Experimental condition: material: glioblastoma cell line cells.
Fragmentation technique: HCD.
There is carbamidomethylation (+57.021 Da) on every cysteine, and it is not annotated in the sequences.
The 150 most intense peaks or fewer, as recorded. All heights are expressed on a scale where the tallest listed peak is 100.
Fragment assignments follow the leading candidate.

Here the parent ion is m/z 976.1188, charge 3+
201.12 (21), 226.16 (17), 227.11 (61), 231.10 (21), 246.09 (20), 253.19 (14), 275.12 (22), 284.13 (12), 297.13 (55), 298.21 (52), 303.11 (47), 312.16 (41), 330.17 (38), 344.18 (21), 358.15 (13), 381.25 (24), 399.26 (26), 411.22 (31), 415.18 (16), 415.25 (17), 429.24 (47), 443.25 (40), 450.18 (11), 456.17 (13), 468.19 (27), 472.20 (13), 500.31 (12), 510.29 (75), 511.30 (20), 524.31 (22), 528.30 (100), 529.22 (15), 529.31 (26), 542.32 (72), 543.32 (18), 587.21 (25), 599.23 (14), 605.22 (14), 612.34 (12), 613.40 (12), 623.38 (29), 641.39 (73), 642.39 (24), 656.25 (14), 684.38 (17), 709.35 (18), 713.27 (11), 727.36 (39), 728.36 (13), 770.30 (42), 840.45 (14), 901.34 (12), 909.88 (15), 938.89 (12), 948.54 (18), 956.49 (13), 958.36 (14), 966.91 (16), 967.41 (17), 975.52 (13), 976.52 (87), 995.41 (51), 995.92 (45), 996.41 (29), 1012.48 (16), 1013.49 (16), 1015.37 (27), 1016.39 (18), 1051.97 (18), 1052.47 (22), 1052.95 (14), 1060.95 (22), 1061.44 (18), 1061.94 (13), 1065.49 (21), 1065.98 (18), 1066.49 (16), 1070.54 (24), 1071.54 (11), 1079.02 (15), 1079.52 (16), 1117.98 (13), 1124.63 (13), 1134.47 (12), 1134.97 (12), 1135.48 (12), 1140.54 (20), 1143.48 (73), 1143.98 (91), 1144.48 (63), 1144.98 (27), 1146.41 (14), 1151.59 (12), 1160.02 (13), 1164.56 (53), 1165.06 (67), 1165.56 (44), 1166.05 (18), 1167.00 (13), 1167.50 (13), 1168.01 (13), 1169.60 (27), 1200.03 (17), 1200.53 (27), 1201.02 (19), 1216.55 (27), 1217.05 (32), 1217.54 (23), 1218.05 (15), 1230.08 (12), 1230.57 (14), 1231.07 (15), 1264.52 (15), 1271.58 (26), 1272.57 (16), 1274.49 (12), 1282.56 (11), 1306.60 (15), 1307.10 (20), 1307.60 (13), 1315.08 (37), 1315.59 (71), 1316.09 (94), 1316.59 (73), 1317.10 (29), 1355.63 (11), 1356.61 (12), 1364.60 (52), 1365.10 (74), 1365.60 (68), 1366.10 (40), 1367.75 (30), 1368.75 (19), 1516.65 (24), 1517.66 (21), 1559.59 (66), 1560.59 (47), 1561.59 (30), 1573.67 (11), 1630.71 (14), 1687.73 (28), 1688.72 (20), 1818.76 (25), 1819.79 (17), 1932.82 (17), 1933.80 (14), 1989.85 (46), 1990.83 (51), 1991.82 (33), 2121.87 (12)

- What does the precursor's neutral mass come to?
  2925.335 Da, which is the difference m/z − 1.00728 multiplied by 3.

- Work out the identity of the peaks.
  m/z 201.12: internal-VT
m/z 226.16: internal-PK
m/z 231.10: internal-TE
m/z 246.09: internal-GMG
m/z 297.13: y2
m/z 298.21: b3
m/z 303.11: internal-GGMG
m/z 312.16: internal-VTE-H2O
m/z 330.17: internal-VTE
m/z 344.18: internal-TEI
m/z 381.25: b4-H2O
m/z 399.26: b4
m/z 429.24: internal-VVTE
m/z 443.25: internal-VTEI
m/z 468.19: y5
m/z 500.31: a5
m/z 510.29: b5-H2O
m/z 511.30: b5-H2O iso1
m/z 528.30: b5
m/z 529.31: b5 iso1
m/z 599.23: y6
m/z 612.34: internal-PKEEK
m/z 623.38: b6-H2O
m/z 641.39: b6
m/z 642.39: b6 iso1
m/z 656.25: y7
m/z 684.38: b12++
m/z 713.27: y8
m/z 727.36: internal-PKEEKD
m/z 728.36: internal-PKEEKD iso1
m/z 770.30: y9
m/z 901.34: y10
m/z 956.49: b18++
m/z 958.36: y11
m/z 1013.49: b20++
m/z 1015.37: y12
m/z 1079.02: b21++
m/z 1079.52: b21++ iso1
m/z 1124.63: b10
m/z 1134.47: y24-H2O++
m/z 1134.97: y24-H2O++ iso1
m/z 1135.48: y24-H2O++ iso2
m/z 1143.48: y24++
m/z 1143.98: y24++ iso1
m/z 1144.48: y24++ iso2
m/z 1144.98: y24++ iso3
m/z 1146.41: y13
m/z 1164.56: b24++
m/z 1165.06: b24++ iso1
m/z 1165.56: b24++ iso2
m/z 1166.05: b24++ iso3
m/z 1200.03: y25++
m/z 1200.53: y25++ iso1
m/z 1201.02: y25++ iso2
m/z 1230.08: b25++
m/z 1264.52: y26++
m/z 1274.49: y15
m/z 1306.60: b28-H2O++
m/z 1307.10: b28-H2O++ iso1
m/z 1307.60: b28-H2O++ iso2
m/z 1315.08: y27++
m/z 1315.59: b28++
m/z 1316.09: b28++ iso1
m/z 1316.59: b28++ iso2
m/z 1317.10: b28++ iso3
m/z 1364.60: y28++
m/z 1365.10: y28++ iso1
m/z 1365.60: y28++ iso2
m/z 1366.10: y28++ iso3
m/z 1367.75: b12
m/z 1368.75: b12 iso1
m/z 1559.59: y18
m/z 1560.59: y18 iso1
m/z 1561.59: y18 iso2

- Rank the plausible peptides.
  #1 VVVTEIPKEEKDPGMGAMGGMGGGMGGGMF (prob. 0.99)

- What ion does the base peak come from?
  The m/z 528.30 peak is b5, meaning the first 5 residues (VVVTE), charge 1+.

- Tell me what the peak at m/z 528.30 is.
  m/z 528.30 = b5; the first 5 residues (VVVTE), charge 1+.

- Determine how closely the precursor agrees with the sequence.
  The calculated value is m/z 976.1140, and the resulting error is +4.9 ppm.